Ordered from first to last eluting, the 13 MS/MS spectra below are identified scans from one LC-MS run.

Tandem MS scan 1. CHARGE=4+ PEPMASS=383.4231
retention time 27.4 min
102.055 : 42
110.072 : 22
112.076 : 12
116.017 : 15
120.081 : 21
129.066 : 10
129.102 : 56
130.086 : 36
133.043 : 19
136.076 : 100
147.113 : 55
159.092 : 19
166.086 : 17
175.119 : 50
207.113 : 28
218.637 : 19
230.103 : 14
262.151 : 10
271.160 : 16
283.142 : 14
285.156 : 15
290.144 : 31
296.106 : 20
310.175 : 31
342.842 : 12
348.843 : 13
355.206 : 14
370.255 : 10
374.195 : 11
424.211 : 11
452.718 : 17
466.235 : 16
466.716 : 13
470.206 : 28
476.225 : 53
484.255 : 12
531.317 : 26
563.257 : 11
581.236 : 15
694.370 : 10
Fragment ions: 147.113 y1 +K, 310.175 y2 +Y, 470.206 y3 +C[Carbamidomethyl], 466.716 b8²⁺, 129.102 y1-H2O, 130.086 y1-NH3, 581.236 y4-H2O, 102.055 imm. E, 110.072 imm. H, 133.043 imm. C(cam), 136.076 imm. Y
Shortlist:
* VM[Oxidation]KHEAYGEC[Carbamidomethyl]YK - fairly confident, 90%
Modified residues: oxidation on M2 and carbamidomethylation on C10; Chemical formula: C66H99N17O21S2; Monoisotopic mass: 1529.6643 Da; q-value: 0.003; Species: Mus musculus

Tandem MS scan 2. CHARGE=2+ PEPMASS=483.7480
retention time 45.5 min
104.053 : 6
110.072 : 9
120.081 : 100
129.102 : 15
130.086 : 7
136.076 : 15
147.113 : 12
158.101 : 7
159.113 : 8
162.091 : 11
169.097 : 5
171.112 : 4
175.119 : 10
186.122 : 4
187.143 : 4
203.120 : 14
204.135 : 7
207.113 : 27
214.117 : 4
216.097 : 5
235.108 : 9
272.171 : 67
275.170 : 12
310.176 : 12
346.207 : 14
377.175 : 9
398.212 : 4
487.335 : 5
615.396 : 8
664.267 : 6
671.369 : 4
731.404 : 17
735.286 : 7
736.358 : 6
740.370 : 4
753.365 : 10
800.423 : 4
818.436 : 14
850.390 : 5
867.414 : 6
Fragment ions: 147.113 y1 +K, 310.176 y2 +Y, 753.365 y6, 867.414 y7 +N, 214.117 b2 +VN, 129.102 y1-H2O, 130.086 y1-NH3, 736.358 y6-NH3, 850.390 y7-NH3, 186.122 a2, 136.076 imm. Y
Shortlist:
* VNTNLDYK - confident, 99%
Modified residues: none; Chemical formula: C42H67N11O15; Monoisotopic mass: 965.4818 Da; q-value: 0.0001; Species: Mus musculus

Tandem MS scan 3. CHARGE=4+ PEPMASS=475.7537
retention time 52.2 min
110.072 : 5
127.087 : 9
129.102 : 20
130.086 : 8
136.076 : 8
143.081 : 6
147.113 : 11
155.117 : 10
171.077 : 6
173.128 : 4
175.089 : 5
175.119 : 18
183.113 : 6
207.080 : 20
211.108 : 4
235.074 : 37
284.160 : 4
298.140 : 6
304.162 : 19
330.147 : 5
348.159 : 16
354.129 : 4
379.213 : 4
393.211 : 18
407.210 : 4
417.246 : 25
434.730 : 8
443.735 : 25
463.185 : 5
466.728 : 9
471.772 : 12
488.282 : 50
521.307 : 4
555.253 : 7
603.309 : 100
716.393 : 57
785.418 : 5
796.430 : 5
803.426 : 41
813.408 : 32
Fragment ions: 147.113 y1 +K, 471.772 y8²⁺, 521.307 y9²⁺ +V, 813.408 b14²⁺, 129.102 y1-H2O, 130.086 y1-NH3, 110.072 imm. H, 136.076 imm. Y
Shortlist:
* ENLHYTTVADRPDIKK - fairly confident, 90%
Modified residues: none; Chemical formula: C83H134N24O27; Monoisotopic mass: 1898.9850 Da; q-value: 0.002
Likely co-fragmented peptide: M[Oxidation]SLDAIER (2+), giving 175.119 y1, 235.074 b2, 304.162 y2, 348.159 b3, 417.246 y3, 463.185 b4, 488.282 y4, 603.309 y5, 716.393 y6, 803.426 y7

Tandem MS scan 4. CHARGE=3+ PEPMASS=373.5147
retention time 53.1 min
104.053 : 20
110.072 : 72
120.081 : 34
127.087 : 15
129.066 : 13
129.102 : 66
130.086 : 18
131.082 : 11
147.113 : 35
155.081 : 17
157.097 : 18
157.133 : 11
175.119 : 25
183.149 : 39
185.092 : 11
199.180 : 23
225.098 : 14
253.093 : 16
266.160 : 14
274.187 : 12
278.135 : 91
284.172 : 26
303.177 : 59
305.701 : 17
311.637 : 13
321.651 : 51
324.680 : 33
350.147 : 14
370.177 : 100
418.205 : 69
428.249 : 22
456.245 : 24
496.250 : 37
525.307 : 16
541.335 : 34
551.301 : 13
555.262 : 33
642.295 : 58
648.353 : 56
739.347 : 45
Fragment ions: 147.113 y1 +K, 284.172 y2 +H, 496.250 y4 +PD, 129.102 y1-H2O, 130.086 y1-NH3, 266.160 y2-H2O, 104.053 imm. M, 110.072 imm. H, 120.081 imm. F
Shortlist:
* MSASFVPDHK - fairly confident, 90%
Modified residues: none; Chemical formula: C49H75N13O15S; Monoisotopic mass: 1117.5226 Da; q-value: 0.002; Species: Mus musculus
Likely co-fragmented peptide: LKELGPLPSHDAGR (4+), giving 175.119 y1, 303.177 y3, 418.205 y4, 541.335 b5, 555.262 y5, 642.295 y6, 739.347 y7

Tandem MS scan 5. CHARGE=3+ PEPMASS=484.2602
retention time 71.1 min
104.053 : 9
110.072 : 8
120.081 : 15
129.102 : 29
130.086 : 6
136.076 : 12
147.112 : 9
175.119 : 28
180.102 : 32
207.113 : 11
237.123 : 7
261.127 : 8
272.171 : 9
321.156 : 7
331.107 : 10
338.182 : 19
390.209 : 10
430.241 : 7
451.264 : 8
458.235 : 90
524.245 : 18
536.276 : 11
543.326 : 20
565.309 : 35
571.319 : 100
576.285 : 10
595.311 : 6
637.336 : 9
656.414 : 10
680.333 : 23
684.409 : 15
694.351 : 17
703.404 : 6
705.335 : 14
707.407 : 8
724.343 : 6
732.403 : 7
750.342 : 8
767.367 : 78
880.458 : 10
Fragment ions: 175.119 y1 +R, 338.182 y2 +Y, 451.264 y3 +I, 565.309 y4 +N, 680.333 y5 +D, 767.367 y6 +S, 880.458 y7 +L, 458.235 b4, 571.319 b5 +I, 684.409 b6 +L, 321.156 y2-NH3, 750.342 y6-NH3, 430.241 a4, 543.326 a5, 136.076 imm. Y
Shortlist:
* RATEILSDNIYR - confident, 99%
Modified residues: none; Chemical formula: C62H103N19O21; Monoisotopic mass: 1449.7576 Da; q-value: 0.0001; Species: Mus musculus

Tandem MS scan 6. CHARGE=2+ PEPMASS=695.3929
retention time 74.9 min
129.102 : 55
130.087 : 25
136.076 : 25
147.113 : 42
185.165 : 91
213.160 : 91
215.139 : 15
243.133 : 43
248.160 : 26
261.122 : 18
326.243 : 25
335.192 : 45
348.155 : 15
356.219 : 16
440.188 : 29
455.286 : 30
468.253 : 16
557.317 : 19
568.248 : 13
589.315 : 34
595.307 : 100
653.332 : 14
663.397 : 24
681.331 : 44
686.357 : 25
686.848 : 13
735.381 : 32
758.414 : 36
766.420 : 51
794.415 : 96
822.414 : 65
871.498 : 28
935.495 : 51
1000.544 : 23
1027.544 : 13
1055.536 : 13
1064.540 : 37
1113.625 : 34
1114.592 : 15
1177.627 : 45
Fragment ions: 147.113 y1 +K, 735.381 y6, 822.414 y7 +S, 935.495 y8 +L, 468.253 y8²⁺, 1064.540 y9 +E, 1177.627 y10 +L, 589.315 y10²⁺, 213.160 b2 +LV, 326.243 b3 +L, 455.286 b4 +E, 129.102 y1-H2O, 130.087 y1-NH3, 758.414 y7-CH4SO, 871.498 y8-CH4SO, 1000.544 y9-CH4SO, 1113.625 y10-CH4SO, 557.317 y10-CH4SO²⁺, 185.165 a2, 663.397 prec-CH4SO²⁺, 215.139 int(LE-CO), 243.133 int(LE), 356.219 int(LEL)
Shortlist:
* LVLELSGEM[Oxidation]VRK - confident, 99%
Modified residues: oxidation on M9; Chemical formula: C60H108N16O19S; Monoisotopic mass: 1388.7697 Da; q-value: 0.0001; Species: Mus musculus

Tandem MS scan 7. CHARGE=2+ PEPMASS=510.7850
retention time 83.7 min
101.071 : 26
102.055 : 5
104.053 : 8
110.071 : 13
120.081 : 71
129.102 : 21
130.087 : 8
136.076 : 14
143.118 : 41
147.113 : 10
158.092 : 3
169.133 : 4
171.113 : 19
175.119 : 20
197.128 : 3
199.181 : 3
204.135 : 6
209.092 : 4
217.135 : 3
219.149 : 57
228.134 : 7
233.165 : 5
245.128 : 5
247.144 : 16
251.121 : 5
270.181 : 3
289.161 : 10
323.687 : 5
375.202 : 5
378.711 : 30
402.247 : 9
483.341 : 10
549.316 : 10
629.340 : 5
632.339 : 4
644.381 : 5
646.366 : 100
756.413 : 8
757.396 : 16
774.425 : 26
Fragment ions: 175.119 y1 +R, 289.161 y2 +N, 402.247 y3 +L, 549.316 y4 +F, 646.366 y5 +P, 323.687 y5²⁺, 774.425 y6 +Q, 247.144 b2 +FV, 375.202 b3 +Q, 158.092 y1-NH3, 629.340 y5-NH3, 757.396 y6-NH3, 219.149 a2, 217.135 int(PF-CO), 228.134 int(VQ), 245.128 int(PF), 101.071 imm. Q, 120.081 imm. F
Shortlist:
* FVQPFLNR - confident, 99%
Modified residues: none; Chemical formula: C49H73N13O11; Monoisotopic mass: 1019.5553 Da; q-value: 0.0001; Species: Mus musculus

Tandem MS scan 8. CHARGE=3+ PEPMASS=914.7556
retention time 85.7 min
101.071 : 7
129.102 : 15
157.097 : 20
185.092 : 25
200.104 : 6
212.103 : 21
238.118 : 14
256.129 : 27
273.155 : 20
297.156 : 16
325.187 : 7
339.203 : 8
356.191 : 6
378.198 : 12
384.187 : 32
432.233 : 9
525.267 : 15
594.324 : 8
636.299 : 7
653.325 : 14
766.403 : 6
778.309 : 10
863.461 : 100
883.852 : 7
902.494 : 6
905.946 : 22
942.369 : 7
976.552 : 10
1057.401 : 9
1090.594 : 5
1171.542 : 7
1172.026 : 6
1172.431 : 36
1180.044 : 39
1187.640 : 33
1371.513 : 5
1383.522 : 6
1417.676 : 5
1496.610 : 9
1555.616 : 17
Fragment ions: 378.198 y4, 525.267 y5 +F, 653.325 y6 +Q, 766.403 y7 +I, 863.461 y8 +P, 432.233 y8²⁺, 976.552 y9 +L, 1090.594 y10 +N, 1187.640 y11 +P, 594.324 y11²⁺, 1180.044 y21²⁺, 185.092 b2 +SP, 256.129 b3 +A, 384.187 b4 +Q, 1555.616 b14, 778.309 b14²⁺, 883.852 b16²⁺ +PN, 129.102 y1-H2O, 273.155 y3-H2O, 636.299 y6-NH3, 238.118 b3-H2O, 157.097 a2, 356.191 a4, 200.104 int(AQ), 212.103 int(PN), 297.156 int(PAQ), 325.187 int(PNL), 339.203 int(PIQ), 101.071 imm. Q
Shortlist:
* SPAQPADREEEDDDPNLPIQFSGSK - confident, 99%
Modified residues: none; Chemical formula: C115H176N32O46; Monoisotopic mass: 2741.2416 Da; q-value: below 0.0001; Species: Mus musculus

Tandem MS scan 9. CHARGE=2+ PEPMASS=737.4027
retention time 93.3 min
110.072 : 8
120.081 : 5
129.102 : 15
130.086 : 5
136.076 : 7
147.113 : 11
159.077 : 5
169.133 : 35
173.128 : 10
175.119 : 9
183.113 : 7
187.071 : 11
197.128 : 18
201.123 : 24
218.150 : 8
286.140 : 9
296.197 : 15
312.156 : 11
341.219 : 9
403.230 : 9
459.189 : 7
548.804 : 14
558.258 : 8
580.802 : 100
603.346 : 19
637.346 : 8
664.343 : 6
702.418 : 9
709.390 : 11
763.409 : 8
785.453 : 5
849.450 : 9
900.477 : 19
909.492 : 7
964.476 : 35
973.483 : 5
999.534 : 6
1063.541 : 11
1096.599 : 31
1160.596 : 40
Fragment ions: 147.113 y1 +K, 218.150 y2 +A, 403.230 y4 +NA, 603.346 y6 +SI, 702.418 y7 +V, 849.450 y8 +M[Oxidation], 964.476 y9 +D, 1063.541 y10 +V, 1160.596 y11 +P, 580.802 y11²⁺, 637.346 y12²⁺ +I, 201.123 b2 +IS, 129.102 y1-H2O, 130.086 y1-NH3, 785.453 y8-CH4SO, 900.477 y9-CH4SO, 1096.599 y11-CH4SO, 548.804 y11-CH4SO²⁺, 183.113 b2-H2O, 296.197 b3-H2O, 173.128 a2, 169.133 int(PV-CO), 197.128 int(PV), 312.156 int(PVD), 459.189 int(PVDM[Oxidation]), 558.258 int(PVDM[Oxidation]V)
Shortlist:
* ISIPVDM[Oxidation]VSINAAK - confident, 99%
Modified residues: oxidation on M7; Chemical formula: C64H112N16O21S; Monoisotopic mass: 1472.7909 Da; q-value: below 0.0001; Species: Mus musculus

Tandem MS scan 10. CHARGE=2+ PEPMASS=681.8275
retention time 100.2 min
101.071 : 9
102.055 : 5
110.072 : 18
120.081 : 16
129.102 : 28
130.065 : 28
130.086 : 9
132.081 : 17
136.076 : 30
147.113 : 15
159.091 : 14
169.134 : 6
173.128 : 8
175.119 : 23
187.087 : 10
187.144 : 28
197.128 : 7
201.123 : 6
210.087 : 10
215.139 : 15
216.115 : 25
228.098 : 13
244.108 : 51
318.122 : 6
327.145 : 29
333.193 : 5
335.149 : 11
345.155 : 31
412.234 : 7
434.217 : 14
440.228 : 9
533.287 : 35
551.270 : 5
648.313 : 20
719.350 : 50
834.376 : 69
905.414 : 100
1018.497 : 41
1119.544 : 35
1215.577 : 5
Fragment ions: 175.119 y1 +R, 335.149 y2 +C[Carbamidomethyl], 434.217 y3 +V, 533.287 y4 +V, 648.313 y5 +D, 719.350 y6 +A, 834.376 y7 +D, 905.414 y8 +A, 1018.497 y9 +L, 1119.544 y10 +T, 244.108 b2 +GW, 345.155 b3 +T, 318.122 y2-NH3, 551.270 y10-H2O²⁺, 327.145 b3-H2O, 440.228 b4-H2O, 216.115 a2, 187.144 int(TL-CO), 197.128 int(TL-H2O), 215.139 int(TL), 159.091 imm. W
Shortlist:
* GWTLADADVVC[Carbamidomethyl]R - confident, 99%
Modified residues: carbamidomethylation on C11; Chemical formula: C58H91N17O19S; Monoisotopic mass: 1361.6398 Da; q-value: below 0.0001; Species: Mus musculus

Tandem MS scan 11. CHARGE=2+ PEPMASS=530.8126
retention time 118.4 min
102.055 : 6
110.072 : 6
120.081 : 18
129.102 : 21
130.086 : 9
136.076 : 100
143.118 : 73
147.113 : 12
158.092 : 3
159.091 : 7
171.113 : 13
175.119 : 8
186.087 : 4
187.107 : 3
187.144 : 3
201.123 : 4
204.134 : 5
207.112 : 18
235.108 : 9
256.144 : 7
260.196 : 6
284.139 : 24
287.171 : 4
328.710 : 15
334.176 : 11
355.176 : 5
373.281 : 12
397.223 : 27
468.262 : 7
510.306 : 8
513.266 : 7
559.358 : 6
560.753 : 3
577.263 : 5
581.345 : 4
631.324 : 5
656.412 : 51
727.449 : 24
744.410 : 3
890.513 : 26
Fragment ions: 147.113 y1 +K, 260.196 y2 +L, 373.281 y3 +L, 559.358 y4 +W, 656.412 y5 +P, 328.710 y5²⁺, 727.449 y6 +A, 890.513 y7 +Y, 171.113 b2 +GL, 334.176 b3 +Y, 129.102 y1-H2O, 130.086 y1-NH3, 143.118 a2, 207.112 int(YA-CO), 235.108 int(YA), 256.144 int(PW-CO), 284.139 int(PW), 355.176 int(APW), 397.223 int(PWL), 468.262 int(APWL), 510.306 int(PWLL), 136.076 imm. Y, 159.091 imm. W
Shortlist:
* GLYAPWLLK - confident, 99%
Modified residues: none; Chemical formula: C54H81N11O11; Monoisotopic mass: 1059.6117 Da; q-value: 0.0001; Species: Mus musculus

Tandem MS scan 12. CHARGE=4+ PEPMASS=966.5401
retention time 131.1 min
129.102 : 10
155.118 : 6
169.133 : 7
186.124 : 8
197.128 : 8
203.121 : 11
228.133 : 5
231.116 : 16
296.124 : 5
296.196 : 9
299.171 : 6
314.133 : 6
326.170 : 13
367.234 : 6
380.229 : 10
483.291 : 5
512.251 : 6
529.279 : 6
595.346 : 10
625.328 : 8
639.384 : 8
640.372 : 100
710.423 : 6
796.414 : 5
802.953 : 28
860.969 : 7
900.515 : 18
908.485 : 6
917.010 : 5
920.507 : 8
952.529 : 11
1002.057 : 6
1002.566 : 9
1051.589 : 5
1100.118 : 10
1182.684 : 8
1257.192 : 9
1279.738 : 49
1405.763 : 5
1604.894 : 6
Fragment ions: 900.515 y8, 1182.684 y11 +PGK, 1279.738 y12 +P, 640.372 y12²⁺, 1604.894 y15 +PID, 802.953 y15²⁺, 917.010 y17²⁺ +LD, 952.529 y18²⁺ +A, 1002.057 y19²⁺ +V, 1051.589 y20²⁺ +V, 1100.118 y21²⁺ +P, 231.116 b2 +VM, 529.279 b5 +AIN, 512.251 b5-NH3, 203.121 a2, 169.133 int(PV-CO), 186.124 int(GK), 197.128 int(PV), 228.133 int(IN), 296.124 int(PSE-H2O), 296.196 int(PVV), 299.171 int(AIN), 314.133 int(PSE), 326.170 int(EPV), 367.234 int(PVVA), 380.229 int(PPGK), 595.346 int(PVVALD), 1002.566 y19²⁺ M+1
Shortlist:
* VMAINLAGVGKPSLPSEPVVALDPIDPPGKPEVISVTR - fairly confident, 90%
Modified residues: none; Chemical formula: C174H292N44O52S; Monoisotopic mass: 3862.1278 Da; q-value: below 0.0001; Species: Mus musculus

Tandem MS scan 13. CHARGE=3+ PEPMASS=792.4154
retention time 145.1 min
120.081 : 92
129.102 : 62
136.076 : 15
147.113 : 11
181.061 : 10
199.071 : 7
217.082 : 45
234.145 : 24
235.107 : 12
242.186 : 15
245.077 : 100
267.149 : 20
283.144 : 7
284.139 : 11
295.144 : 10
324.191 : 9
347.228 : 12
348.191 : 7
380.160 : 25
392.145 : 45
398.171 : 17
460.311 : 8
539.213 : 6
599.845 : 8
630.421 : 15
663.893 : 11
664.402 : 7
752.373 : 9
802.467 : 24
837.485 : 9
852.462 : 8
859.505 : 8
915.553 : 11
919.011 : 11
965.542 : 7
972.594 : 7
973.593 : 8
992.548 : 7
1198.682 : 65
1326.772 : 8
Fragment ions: 147.113 y1 +K, 234.145 y2 +S, 347.228 y3 +I, 460.311 y4 +L, 630.421 y6 +GL, 802.467 y8 +GD, 915.553 y9 +L, 1198.682 y11 +PW, 599.845 y11²⁺, 1326.772 y12 +K, 663.893 y12²⁺, 837.485 y15²⁺ +SFL, 919.011 y16²⁺ +Y, 992.548 y17²⁺ +F, 245.077 b2 +DE, 392.145 b3 +F, 539.213 b4 +F, 129.102 y1-H2O, 217.082 a2, 235.107 int(SF), 242.186 int(LK), 267.149 int(FF-CO), 284.139 int(PW), 295.144 int(FF), 348.191 int(SFL), 380.160 int(FYS-H2O), 398.171 int(FYS), 120.081 imm. F, 136.076 imm. Y
Shortlist:
* DEFFYSFLKPWLGDGLLISK - confident, 99%
Modified residues: none; Chemical formula: C117H167N23O30; Monoisotopic mass: 2374.2249 Da; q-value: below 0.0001; Species: Mus musculus

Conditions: Species sampled: Mus musculus. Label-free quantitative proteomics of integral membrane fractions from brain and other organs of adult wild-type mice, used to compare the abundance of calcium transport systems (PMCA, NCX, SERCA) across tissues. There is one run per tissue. Sample conditions: genotype: wild type; material: skeletal muscle; extract: integral membrane fraction (carbonate-extracted); time: adult. The digestion used trypsin.